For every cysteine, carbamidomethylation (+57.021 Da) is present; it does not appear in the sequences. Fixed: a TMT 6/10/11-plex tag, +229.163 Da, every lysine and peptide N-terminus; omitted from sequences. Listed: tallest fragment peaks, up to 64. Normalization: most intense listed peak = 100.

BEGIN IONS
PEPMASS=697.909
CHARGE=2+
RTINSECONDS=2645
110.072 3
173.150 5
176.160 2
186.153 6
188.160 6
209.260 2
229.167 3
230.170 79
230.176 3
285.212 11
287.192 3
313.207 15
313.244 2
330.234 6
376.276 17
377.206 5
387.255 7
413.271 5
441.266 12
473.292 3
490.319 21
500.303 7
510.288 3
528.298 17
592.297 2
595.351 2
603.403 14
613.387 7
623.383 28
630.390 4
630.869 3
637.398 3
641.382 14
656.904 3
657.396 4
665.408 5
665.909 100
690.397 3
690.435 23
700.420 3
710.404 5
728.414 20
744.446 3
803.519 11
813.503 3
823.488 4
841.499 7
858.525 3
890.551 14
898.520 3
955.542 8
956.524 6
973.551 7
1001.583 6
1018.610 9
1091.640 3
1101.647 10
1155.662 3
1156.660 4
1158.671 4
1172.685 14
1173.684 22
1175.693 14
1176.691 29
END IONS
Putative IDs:
- M[Oxidation]QSLSLNK, probability 99%
Mods: oxidation on M1
Elemental formula: C54[13C]8H109N13[15N]2O18S
Matched intensity: 57%
Bond coverage: 7 of 7
Protein match: 28 kDa heat- and acid-stable phosphoprotein (PDAP1, Q13442)
Position in protein: 174-181
Observed mass: 1393.803 Da
Stretches of unproven order: none
Marked peaks: intact tag = 230.170 | y1 = 376.276 | b1 = 377.206 | b2-CH4SO = 441.266 | y2-NH3 = 473.292 | y2 = 490.319 | b3-CH4SO = 528.298 | b3 = 592.297 | y3 = 603.403 | b4-CH4SO = 641.382 | parent-CH4SO++ = 665.909 | y4 = 690.435 | b5-CH4SO = 728.414 | y5 = 803.519 | b6-CH4SO = 841.499 | y6 = 890.551 | b7-CH4SO = 955.542 | y7-NH3 = 1001.583 | y7 = 1018.610

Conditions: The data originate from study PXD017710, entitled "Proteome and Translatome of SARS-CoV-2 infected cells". Sample: Homo sapiens. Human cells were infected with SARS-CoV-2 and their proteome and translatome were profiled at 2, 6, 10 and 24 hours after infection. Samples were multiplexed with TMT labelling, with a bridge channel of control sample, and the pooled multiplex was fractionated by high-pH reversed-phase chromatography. Recorded for this sample: run type: fraction series; material: cells; fraction: 7. For digestion, trypsin was used. Acquisition details: instrument Q Exactive HF, fragmentation HCD.